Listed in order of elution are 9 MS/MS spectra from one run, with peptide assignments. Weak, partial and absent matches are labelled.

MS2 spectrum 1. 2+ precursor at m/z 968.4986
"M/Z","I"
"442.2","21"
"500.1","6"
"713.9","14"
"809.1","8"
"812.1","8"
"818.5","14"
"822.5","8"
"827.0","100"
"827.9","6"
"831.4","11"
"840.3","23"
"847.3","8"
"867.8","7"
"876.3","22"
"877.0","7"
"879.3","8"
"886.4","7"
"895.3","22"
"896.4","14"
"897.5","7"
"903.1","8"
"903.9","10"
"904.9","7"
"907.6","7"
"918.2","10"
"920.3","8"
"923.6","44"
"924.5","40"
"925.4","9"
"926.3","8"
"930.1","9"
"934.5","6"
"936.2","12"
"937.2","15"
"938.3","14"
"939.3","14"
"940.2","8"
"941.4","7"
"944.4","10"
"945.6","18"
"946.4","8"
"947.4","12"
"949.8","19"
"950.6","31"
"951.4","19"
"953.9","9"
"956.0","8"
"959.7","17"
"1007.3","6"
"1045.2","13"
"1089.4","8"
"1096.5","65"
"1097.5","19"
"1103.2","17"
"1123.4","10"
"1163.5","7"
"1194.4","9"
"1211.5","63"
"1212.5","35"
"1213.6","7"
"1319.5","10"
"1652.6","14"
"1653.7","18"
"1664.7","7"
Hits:
1) AIVPESKN[+0.9840]GGSPALNNNPR | very high, 98%
Elemental formula: C81H134N26O29 | Explained intensity: 45% | Residues the ladder does not order: A1-I2, P4-E5, S6-K7, G9-S11, P12-N15, P18-R19
Fragment matches: 827.0 y16++; 1096.5 y11; 1211.5 y12; 1212.5 y12 13C; 840.3 b8; 876.3 y17++; 895.3 y8; 1097.5 y11 13C; 1653.7 y16 13C; 959.7 p-H2O++; 1652.6 y16; 896.4 y8 13C; 713.9 y14++; 1194.4 y12-NH3; 879.3 b9-H2O; 1664.7 b17; 500.1 y4

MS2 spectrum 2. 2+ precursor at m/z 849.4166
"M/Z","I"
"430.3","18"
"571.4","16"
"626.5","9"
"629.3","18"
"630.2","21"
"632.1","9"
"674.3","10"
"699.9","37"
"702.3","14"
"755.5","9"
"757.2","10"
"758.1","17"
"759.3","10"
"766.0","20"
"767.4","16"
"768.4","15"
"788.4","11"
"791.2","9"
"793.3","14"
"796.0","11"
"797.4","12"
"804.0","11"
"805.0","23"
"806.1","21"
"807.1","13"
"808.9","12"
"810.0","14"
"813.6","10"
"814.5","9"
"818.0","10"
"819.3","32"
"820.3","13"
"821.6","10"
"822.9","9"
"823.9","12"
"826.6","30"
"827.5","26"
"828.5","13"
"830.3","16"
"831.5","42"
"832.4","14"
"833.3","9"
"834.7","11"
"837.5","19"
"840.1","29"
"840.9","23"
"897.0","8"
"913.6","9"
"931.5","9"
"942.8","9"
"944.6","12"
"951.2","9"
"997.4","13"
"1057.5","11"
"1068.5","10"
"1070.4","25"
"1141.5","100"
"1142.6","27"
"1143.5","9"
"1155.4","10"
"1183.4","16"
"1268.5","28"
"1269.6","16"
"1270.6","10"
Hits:
1) ALN[+0.9840]GAEPNYHSLPSAR | very high, 98%
Elemental formula: C73H112N22O25 | Explained intensity: 29% | Residues the ladder does not order: A1-N3, G4-E6, P7-Y9, P13-R16
Fragment matches: 1141.5 y10; 699.9 y13++; 1268.5 b12; 1142.6 y10 13C; 630.2 y6; 430.3 y4; 571.4 y10++; 767.4 y7; 1269.6 b12 13C; 1155.4 b11; 1068.5 b10; 931.5 b9

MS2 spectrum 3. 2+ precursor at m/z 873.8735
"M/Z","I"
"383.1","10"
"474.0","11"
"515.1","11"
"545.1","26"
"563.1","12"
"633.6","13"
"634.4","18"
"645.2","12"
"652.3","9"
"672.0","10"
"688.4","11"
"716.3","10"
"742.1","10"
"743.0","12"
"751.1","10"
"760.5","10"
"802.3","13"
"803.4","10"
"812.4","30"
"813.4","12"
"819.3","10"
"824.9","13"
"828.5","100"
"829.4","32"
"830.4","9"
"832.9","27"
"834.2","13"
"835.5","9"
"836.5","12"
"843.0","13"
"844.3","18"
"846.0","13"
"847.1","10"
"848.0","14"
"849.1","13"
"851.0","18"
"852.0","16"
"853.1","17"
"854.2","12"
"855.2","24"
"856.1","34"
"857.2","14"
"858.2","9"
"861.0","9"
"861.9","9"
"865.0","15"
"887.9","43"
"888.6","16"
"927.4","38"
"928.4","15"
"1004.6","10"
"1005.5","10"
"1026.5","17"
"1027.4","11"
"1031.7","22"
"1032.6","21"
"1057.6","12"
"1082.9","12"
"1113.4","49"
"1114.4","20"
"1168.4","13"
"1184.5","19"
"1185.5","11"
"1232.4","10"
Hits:
1) C[+39.9949]TC[+57.0215]SAASVDC[+57.0215]HGLGLR | moderate, 75%
Fragment matches: 1113.4 y10; 927.4 y8; 812.4 y7; 545.1 b5-H2O; 1114.4 y10 13C; 1184.5 y11; 634.4 y6-H2O; 1026.5 y9; 865.0 p-H2O++; 928.4 y8 13C; 802.3 y15++ or b8-H2O; 813.4 y7 13C; 563.1 b5; 1027.4 y9 13C; 474.0 b4-H2O; 1185.5 y11 13C; 672.0 y13++; 1232.4 b11; 652.3 y6

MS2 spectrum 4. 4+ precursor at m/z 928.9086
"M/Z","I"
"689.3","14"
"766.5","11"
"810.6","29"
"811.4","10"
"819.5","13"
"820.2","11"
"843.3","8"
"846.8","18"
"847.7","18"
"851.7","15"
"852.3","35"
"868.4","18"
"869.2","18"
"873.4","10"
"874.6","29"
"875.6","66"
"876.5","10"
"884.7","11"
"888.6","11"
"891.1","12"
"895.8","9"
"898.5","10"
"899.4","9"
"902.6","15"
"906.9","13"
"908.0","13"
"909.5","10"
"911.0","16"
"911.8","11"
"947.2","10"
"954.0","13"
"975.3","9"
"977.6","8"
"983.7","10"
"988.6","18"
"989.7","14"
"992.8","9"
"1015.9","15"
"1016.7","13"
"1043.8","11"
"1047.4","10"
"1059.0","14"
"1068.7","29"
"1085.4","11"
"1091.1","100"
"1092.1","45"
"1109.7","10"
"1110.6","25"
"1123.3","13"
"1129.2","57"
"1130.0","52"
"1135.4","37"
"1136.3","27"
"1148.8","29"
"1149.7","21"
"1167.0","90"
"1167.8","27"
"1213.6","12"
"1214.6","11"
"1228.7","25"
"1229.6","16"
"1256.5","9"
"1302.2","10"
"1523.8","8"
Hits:
1) TLINPKPC[+57.0215]GQFC[+57.0215]C[+57.0215]C[+57.0215]EVQGC[+57.0215]EREDAISYYTR picked at isotope +1 | low, 60%
2) TLINPKPC[+57.0215]GQ[+0.9840]FC[+57.0215]C[+57.0215]C[+57.0215]EVQGC[+57.0215]EREDAISYYTR | very low, 10%
3) TLIN[+0.9840]PKPC[+57.0215]GQFC[+57.0215]C[+57.0215]C[+57.0215]EVQGC[+57.0215]EREDAISYYTR | very low, 10%
4) TLINPKPC[+57.0215]GQFC[+57.0215]C[+57.0215]C[+57.0215]EVQ[+0.9840]GC[+57.0215]EREDAISYYTR | very low, 5%
Fragment matches under the best match: 1091.1 y26+++; 1167.0 y28+++; 1129.2 y27+++; 874.6 y14++; 810.6 y13++; 1148.8 y18++; 1068.7 y17++; 1228.7 y19++ or a11; 988.6 y16++ or y8; 689.3 y5; 873.4 y7; 1302.2 y20++; 1109.7 b10; 1256.5 b11 or y10-NH3

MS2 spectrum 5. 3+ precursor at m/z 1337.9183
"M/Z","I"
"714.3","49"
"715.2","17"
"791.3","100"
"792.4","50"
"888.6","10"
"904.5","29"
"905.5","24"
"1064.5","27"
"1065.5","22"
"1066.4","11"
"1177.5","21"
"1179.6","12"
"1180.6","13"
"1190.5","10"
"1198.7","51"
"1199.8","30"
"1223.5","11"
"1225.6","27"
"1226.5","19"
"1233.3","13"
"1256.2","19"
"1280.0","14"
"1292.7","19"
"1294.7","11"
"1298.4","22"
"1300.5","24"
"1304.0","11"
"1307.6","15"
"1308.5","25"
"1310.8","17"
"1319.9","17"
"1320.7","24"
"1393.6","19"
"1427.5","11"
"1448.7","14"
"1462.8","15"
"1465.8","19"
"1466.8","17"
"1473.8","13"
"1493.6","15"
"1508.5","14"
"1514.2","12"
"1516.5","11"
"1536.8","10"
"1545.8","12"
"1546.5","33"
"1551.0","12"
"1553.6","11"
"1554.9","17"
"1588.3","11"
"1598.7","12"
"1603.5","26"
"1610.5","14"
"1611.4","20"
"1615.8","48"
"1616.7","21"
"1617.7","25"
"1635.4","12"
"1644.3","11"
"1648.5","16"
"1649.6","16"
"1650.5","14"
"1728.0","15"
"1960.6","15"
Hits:
1) VYDESIQLEHEGTNPC[+57.0215]SVNNGDC[+57.0215]SQ[+0.9840]LC[+57.0215]LPTSETTR | very low, 35%
2) VYDESIQLEHEGTNPC[+57.0215]SVNNGDC[+57.0215]SQLC[+57.0215]LPTSETTR picked at isotope +1 | very low, 10%
3) VYDESIQLEHEGTNPC[+57.0215]SVNN[+0.9840]GDC[+57.0215]SQLC[+57.0215]LPTSETTR | very low, 5%
Fragment matches under the best match: 791.3 y7; 1198.7 y21++; 792.4 y7 13C; 1615.8 b14; 904.5 y8; 1064.5 y9; 1065.5 y9 13C; 1616.7 b14 13C; 1177.5 y10; 1611.4 b28++; 1256.2 y22++; 1465.8 b26-H2O++; 1393.6 y12; 1554.9 b27++; 1598.7 b14-NH3; 1545.8 b27-H2O++; 1644.3 y29-H2O++; 1553.6 y13

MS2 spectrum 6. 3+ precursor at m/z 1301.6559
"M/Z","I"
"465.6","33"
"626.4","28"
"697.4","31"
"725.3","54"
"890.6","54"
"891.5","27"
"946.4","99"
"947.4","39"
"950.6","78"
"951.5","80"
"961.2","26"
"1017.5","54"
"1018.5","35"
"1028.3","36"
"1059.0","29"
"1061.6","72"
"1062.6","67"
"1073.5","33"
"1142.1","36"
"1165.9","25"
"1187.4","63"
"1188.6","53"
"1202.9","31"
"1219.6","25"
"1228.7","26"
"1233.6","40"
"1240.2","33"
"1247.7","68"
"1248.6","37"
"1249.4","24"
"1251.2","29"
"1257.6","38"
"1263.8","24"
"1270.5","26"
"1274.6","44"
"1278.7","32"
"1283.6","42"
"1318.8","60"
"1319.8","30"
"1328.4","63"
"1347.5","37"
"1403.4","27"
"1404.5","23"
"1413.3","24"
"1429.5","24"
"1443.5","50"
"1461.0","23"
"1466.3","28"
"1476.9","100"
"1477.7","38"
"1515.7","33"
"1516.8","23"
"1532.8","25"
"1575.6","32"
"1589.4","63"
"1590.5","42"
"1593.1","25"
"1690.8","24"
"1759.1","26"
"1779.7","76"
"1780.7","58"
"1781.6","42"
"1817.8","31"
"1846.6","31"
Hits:
1) RVEIQVPKPAEAPNC[+57.0215]PLPSQ[+0.9840]TLENSEAPMSQLQSR | very low, 15%
2) RVEIQVPKPAEAPN[+0.9840]C[+57.0215]PLPSQTLENSEAPMSQLQSR | very low, 15%
Fragment matches under the best match: 946.4 y8; 950.6 b8 or b17++; 1247.7 b11; 1328.4 y24++; 1187.4 y21++; 1318.8 b12; 725.3 b6; 1017.5 y9; 1443.5 b26++; 1233.6 y11; 947.4 y8 13C; 1477.7 y27++; 1248.6 b11 13C; 1018.5 y9 13C; 1278.7 b23++; 1319.8 b12 13C; 1059.0 y19++; 626.4 b5; 1593.1 b29++; 1690.8 y15

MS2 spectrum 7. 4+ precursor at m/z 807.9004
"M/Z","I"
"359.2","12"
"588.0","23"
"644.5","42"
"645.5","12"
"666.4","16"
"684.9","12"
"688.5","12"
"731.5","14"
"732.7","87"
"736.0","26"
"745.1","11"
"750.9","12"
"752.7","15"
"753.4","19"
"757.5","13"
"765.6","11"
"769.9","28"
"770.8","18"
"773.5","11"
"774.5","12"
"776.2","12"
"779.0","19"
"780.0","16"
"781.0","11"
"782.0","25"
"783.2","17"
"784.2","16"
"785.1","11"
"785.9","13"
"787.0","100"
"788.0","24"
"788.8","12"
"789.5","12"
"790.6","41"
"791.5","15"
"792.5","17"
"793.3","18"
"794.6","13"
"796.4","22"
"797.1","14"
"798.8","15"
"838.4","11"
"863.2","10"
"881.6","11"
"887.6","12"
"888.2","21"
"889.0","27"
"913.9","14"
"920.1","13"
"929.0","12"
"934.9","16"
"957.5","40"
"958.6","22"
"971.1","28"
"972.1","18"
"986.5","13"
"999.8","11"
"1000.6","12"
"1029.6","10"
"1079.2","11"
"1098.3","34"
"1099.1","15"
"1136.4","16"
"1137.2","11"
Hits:
1) MQHLNPDPQLIPDQITTDVNPEC[+57.0215]LVSPR picked at isotope +1 | low, 40%
2) MQHLNPDPQLIPDQITTDVN[+0.9840]PEC[+57.0215]LVSPR | very low, 10%
Fragment matches under the best match: 644.5 b11++; 957.5 y8; 971.1 y17++; 588.0 b10++; 958.6 y8 13C; 1136.4 b20++; 731.5 y6; 359.2 y3; 1079.2 b19++; 1029.6 b18++

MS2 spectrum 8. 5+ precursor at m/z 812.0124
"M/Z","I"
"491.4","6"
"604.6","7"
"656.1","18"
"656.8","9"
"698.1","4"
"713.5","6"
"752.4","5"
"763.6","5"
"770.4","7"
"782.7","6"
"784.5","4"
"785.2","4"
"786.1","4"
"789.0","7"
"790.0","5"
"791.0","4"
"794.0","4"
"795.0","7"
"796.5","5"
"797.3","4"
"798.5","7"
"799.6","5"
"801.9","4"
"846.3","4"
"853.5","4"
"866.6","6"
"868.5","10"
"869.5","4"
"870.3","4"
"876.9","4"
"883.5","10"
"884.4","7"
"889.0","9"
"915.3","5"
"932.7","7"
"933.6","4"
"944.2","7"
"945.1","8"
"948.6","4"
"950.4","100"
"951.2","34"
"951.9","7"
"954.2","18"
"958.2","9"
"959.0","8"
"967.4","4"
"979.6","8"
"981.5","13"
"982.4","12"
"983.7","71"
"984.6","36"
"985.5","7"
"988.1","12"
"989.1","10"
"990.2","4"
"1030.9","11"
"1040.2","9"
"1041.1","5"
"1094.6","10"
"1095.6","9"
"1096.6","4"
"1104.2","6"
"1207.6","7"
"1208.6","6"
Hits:
1) IIPTLEEGLQLPSPTATSQLPLESDAVEC[+57.0215]LNYQHYK picked at isotope +1 | low, 45%
Fragment matches: 950.4 y25+++; 983.7 y16++; 988.1 y26+++; 1094.6 b10; 1040.2 y17++; 889.0 y23+++; 1207.6 b11; 1104.2 y18++; 1208.6 b11 13C; 796.5 b7; 853.5 b8

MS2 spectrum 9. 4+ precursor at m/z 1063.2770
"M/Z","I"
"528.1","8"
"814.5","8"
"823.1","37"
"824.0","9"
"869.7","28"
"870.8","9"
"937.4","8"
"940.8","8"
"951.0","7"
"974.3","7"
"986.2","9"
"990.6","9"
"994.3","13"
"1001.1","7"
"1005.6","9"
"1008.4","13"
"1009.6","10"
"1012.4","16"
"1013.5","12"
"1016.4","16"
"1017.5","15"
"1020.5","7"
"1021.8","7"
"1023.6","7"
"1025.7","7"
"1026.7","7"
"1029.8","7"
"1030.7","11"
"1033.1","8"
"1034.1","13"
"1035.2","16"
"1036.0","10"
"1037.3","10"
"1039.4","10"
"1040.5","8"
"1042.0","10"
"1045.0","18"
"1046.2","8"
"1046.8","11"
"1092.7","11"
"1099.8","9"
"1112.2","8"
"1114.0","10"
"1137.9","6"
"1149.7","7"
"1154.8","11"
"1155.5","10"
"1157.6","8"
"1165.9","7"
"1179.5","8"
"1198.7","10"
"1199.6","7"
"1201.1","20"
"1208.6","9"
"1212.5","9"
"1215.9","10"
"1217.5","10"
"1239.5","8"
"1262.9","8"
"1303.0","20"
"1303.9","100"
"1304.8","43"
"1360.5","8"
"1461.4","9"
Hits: unknown

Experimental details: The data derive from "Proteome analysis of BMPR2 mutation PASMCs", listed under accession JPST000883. The sample originates from Mus musculus. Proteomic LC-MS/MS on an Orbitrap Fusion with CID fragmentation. Conditions of this sample: material: pulmonary artery smooth muscle cells; treatment: hypoxia. The proteins had been digested by trypsin. Run on Orbitrap Fusion ETD. Fragment masses are of low resolution, good to about 0.5 m/z.